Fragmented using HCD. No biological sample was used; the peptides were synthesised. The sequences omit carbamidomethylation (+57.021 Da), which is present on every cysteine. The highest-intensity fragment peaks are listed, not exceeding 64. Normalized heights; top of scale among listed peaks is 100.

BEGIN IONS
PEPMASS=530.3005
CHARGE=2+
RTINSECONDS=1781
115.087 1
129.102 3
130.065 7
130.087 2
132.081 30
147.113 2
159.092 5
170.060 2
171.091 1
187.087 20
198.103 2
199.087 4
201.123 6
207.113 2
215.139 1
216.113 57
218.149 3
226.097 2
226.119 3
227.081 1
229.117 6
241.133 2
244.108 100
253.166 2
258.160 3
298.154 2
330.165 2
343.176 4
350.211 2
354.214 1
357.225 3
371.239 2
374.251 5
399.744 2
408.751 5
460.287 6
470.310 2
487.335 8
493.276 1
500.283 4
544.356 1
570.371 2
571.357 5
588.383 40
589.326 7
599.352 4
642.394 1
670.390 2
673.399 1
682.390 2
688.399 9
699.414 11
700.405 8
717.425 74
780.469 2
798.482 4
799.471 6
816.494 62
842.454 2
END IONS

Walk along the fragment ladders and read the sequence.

The uncharged mass of the precursor at m/z 530.3005 (2+) is 1058.586 Da.

Here is the y series, read from the C-terminus and starting from water plus a proton (19.018):
y1 147.113: +128.095 = K
y2 218.149: +71.036 = A
y3 374.251: +156.102 = R
y4 487.335: +113.084 = L/I
y5 588.383: +101.048 = T
y6 717.425: +129.042 = E
y7 816.494: +99.069 = V
Beyond the last y ion, up to the whole peptide (MH+): 243.10 = a gap, perhaps D + Q, or E + N, or G + W

For the b series, read from the N-terminus and start from a proton (1.007):
b2 244.108: +243.101 = a gap, perhaps D + Q, or E + N, or G + W
b3 343.176: +99.068 = V
b ion 842.454: +499.278 = an unassigned stretch
Last b ion to whole peptide (MH+, less water): 199.13 = a gap, perhaps A + K

So far the sequence reads [243.101]VETLRAK, with masses in place of the unread parts. Leu and Ile weigh the same, so both are written L.

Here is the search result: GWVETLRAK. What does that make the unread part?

243.101 = GW (calculated 243.101)
Calculated mass 1058.587 Da; observed 1058.586 Da.

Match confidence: 0.99
Annotated peaks:
129.102 y1-H2O
130.087 y1-NH3
147.113 y1
159.092 immonium W
201.123 y2-NH3
215.139 int TL
216.113 a2
218.149 y2
226.097 b2-H2O
229.117 int VE
244.108 b2
330.165 int VET
343.176 b3
350.211 y6-H2O^2+
357.225 y3-NH3
371.239 int TLR
374.251 y3
399.744 y7-H2O^2+
408.751 y7^2+
470.310 y4-NH3
487.335 y4
493.276 y8-NH3^2+
500.283 int ETLR
570.371 y5-H2O
571.357 y5-NH3
588.383 y5
699.414 y6-H2O
700.405 y6-NH3
717.425 y6
798.482 y7-H2O
799.471 y7-NH3
816.494 y7
842.454 b7